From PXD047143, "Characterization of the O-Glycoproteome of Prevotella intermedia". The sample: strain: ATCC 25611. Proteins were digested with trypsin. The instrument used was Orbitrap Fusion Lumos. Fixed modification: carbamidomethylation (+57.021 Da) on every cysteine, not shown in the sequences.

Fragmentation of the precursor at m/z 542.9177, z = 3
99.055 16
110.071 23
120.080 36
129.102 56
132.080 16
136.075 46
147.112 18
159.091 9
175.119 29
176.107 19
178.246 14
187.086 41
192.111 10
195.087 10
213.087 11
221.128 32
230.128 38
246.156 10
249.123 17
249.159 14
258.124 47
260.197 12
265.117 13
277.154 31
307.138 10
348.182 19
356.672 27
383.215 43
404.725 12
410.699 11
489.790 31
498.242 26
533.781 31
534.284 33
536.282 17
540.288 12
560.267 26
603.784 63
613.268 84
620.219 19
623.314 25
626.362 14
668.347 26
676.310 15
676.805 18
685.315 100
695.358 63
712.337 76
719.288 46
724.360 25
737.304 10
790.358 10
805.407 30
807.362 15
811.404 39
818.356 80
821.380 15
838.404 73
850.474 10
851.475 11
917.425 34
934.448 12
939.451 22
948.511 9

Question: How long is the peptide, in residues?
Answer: 14 amino acid residues.

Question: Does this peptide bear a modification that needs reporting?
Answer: No.

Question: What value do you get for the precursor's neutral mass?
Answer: Using (m/z − 1.00728) × 3, the mass is 1625.731 Da.

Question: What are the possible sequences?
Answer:
1. AWYSGQEHGAHLDR | 99%

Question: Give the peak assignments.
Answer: 110.071 (immonium H), 136.075 (immonium Y), 159.091 (immonium W), 175.119 (y1), 230.128 (a2), 258.124 (b2), 540.288 (y4), 560.267 (y10 2+), 603.784 (y11 2+), 668.347 (y6), 676.310 (y12-H2O 2+), 676.805 (y12-NH3 2+), 685.315 (y12 2+), 805.407 (y7), 917.425 (y8-NH3), 934.448 (y8)

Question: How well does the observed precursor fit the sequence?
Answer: Error -1.4 ppm vs. calculated m/z 542.9184.

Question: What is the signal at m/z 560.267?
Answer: m/z 560.267: y10 2+, the last 10 residues (GQEHGAHLDR), charge 2+.

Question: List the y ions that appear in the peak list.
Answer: y1, y4, y6, y7, y8, y10, y11 and y12.